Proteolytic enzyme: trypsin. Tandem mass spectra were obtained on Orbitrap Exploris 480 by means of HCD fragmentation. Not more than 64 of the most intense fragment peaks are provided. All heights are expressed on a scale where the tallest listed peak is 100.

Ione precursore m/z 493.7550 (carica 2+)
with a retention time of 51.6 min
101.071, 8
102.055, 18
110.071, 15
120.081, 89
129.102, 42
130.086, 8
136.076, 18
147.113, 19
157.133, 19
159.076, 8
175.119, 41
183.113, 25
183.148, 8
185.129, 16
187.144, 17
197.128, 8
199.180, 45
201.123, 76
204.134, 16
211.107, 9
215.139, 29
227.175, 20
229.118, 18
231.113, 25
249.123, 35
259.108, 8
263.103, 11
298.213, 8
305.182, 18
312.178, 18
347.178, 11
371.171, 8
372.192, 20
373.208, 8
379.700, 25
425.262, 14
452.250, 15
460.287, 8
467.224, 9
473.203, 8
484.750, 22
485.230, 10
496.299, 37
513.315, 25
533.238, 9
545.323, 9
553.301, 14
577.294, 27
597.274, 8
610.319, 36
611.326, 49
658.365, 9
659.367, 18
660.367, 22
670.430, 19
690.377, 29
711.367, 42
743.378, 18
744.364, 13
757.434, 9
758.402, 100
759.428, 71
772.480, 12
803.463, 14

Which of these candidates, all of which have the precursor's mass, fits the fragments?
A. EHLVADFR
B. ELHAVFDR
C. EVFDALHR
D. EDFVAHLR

Answer: C
Match counts for b and y ions: 1 for A, 2 for B, 7 for C and 3 for D.

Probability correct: 99%
Assignments: {"y1": 175.119, "y2": 312.178, "y3": 425.262, "y4": 496.299, "y5": 611.326, "y6++": 379.700, "b2": 229.118, "b2-H2O": 211.107, "b4-H2O": 473.203, "a1": 102.055, "a2": 201.123, "parent-H2O++": 484.750, "immonium H": 110.071, "immonium F": 120.081}